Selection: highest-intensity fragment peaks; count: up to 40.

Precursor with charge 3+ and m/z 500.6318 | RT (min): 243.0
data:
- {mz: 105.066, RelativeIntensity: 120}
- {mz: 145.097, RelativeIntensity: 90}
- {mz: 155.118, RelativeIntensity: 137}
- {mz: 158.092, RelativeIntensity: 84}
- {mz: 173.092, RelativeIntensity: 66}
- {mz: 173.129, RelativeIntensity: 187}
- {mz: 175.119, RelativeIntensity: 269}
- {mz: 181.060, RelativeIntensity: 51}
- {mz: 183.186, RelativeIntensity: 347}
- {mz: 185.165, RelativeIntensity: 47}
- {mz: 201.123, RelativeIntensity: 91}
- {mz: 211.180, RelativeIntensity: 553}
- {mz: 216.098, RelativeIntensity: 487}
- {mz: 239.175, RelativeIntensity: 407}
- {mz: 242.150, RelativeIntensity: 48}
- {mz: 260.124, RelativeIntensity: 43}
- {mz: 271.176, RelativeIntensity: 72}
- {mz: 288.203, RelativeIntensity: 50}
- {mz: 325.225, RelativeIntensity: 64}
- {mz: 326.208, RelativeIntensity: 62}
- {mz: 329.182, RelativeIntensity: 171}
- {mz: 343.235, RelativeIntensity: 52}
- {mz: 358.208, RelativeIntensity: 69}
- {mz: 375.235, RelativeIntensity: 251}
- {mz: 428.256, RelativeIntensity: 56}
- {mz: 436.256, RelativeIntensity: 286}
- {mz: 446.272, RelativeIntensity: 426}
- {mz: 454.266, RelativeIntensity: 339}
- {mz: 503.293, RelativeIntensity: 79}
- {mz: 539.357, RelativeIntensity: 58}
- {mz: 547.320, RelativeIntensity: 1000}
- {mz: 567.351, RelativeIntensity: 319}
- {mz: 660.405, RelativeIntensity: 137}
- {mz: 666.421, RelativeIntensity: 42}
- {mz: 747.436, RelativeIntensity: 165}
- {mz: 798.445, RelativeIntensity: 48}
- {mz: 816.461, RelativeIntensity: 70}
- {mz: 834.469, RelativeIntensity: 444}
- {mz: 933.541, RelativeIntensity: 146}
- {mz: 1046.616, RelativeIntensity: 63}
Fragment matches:
ion	m/z
internal TA-CO	145.097
y1-NH3	158.092
internal TA	173.092
internal SI-CO	173.129
y1	175.119
internal SI	201.123
internal QI	242.150
internal TAS	260.124
y2-NH3	271.176
y2	288.203
b3	326.208
y3-NH3	358.208
y3	375.235
b4-H2O	436.256
y4	446.272
b4	454.266
a5	539.357
y5	547.320
b5	567.351
y6	660.405
b6	666.421
y7	747.436
y8-H2O	816.461
y8	834.469
y9	933.541
y10	1046.616
Interpretation: [Acetyl]-LIGQIVSSITASLR, 99%
Theoretical neutral mass: 1498.8719 Da | Matched intensity: 65% | Bond coverage: 11 of 13 | Observed mass: 1498.874 Da

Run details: The origin of the sample is Homo sapiens. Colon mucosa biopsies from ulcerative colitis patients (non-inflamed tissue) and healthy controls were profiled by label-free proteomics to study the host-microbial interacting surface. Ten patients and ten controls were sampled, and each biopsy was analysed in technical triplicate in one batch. Sample conditions: material: colon mucosa biopsy (sigmoid); clinical group: ulcerative colitis (non-inflamed tissue); method: nanoLC C18, Q Exactive Plus, positive DDA, label-free. The digest was prepared with trypsin. The technique used to fragment the peptides was HCD.